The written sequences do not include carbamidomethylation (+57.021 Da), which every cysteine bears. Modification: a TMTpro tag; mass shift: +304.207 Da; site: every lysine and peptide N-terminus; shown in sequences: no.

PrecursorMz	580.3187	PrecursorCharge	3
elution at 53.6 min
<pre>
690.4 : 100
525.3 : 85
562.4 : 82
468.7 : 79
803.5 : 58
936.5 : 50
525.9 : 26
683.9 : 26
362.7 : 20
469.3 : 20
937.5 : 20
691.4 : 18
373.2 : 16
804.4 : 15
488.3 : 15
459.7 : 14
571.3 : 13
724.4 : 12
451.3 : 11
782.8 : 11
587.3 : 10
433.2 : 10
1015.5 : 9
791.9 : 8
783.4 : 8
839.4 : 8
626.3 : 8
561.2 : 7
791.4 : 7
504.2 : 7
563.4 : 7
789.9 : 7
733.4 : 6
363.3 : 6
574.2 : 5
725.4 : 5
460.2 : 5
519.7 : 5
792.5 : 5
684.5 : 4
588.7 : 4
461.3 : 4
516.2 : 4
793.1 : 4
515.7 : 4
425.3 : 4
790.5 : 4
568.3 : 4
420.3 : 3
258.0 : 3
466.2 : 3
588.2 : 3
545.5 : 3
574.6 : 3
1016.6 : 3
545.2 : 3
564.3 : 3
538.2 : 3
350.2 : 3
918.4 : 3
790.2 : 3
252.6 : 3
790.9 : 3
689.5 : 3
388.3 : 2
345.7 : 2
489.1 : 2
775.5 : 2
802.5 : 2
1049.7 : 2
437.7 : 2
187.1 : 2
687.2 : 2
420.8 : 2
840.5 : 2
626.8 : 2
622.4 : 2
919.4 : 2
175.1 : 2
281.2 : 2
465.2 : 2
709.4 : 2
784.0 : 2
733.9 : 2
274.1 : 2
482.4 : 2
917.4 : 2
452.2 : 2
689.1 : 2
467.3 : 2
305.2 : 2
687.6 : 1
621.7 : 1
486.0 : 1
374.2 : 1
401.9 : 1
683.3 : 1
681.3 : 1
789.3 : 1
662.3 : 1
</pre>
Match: QAGELPDHVDVVR, 0.99
Modifications: only the fixed ones | Chemical formula: C69[13C]7H124N20[15N]2O24 | Calculated monoisotopic mass: 1737.9334 Da | Intensity explained: 65% | Bonds covered: 11 of 12 | From protein: Transcriptional regulator, TetR family (KY5_6076, A0A291QHZ1) | Species: Streptomyces formicae | Order taken from the database: A2-G3
Assignments: y6^2 at 362.7, y3 at 373.2, y3 M+1 at 374.2, y7^2 at 420.3, b1 at 433.2, b6^2 at 451.3, y8-18^2 at 459.7, y8^2 at 468.7, y4 at 488.3, y4 M+1 at 489.1, y9^2 at 525.3, b3 at 561.2, y5 at 587.3, y5 M+1 at 588.2, b9^2 at 626.3, b10^2 at 683.9, b4 at 690.4, b4 M+1 at 691.4, y6 at 724.4, y6 M+1 at 725.4, b11^2 at 733.4, b12^2 at 782.8, b5 at 803.5, b5 M+1 at 804.4, y7 at 839.4, y7 M+1 at 840.5, y8 at 936.5, y8 M+1 at 937.5, b7 at 1015.5, b7 M+1 at 1016.6, y9 at 1049.7

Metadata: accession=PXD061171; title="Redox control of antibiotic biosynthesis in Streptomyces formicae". Organism: Streptomyces formicae. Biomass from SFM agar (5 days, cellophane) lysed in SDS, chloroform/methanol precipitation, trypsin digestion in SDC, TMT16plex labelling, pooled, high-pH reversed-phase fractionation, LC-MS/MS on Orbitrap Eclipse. Sample conditions: material: whole-cell biomass; medium: SFM agar; time: 5 days growth. Proteins were proteolysed with trypsin. Instrument: Orbitrap Eclipse; fragmentation: CID. Fragment masses are of low resolution, good to about 0.5 m/z.